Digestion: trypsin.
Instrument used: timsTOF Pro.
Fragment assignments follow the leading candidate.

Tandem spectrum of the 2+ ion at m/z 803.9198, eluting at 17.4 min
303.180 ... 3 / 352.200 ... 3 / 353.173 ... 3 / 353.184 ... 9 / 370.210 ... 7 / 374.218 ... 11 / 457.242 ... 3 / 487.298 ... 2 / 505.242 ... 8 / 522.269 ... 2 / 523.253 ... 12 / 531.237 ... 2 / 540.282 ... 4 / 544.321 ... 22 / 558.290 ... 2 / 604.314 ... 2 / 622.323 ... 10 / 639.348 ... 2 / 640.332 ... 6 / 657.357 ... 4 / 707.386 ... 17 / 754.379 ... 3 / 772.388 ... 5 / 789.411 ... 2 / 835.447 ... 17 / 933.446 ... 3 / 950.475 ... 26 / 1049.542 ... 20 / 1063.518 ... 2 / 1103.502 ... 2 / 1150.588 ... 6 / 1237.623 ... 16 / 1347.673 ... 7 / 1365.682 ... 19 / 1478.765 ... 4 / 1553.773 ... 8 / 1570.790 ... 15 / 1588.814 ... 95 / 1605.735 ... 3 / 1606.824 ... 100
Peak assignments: 303.180 y2+, 374.218 y3+, 487.298 y4+, 544.321 y5+, 707.386 y6+, 835.447 y7+, 950.475 y8+, 1049.542 y9+, 1150.588 y10+, 1237.623 y11+, 1365.682 y12+, 1478.765 y13+, 370.210 b3+, 457.242 b4+, 558.290 b5+, 657.357 b6+, 772.388 b7+, 1063.518 b9+, 933.446 y8-NH3+, 1347.673 y12-H2O+, 352.200 b3-H2O+, 353.184 b3-NH3+, 540.282 b5-H2O+, 639.348 b6-H2O+, 640.332 b6-NH3+, 754.379 b7-H2O+, 1103.502 b10-NH3+, 1606.824 parent+
Leading candidate: QLQSTVDQYGIAQR
Estimated confidence: 99%
Alternative assignments: none
Chemical formula: C68H111N21O24 | Precursor mass error: +8.7 ppm | Share of listed intensity explained: 67% | Bonds covered: 12 of 13 | Observed mass: 1605.825 Da | Order not shown by the fragments: Q13-R14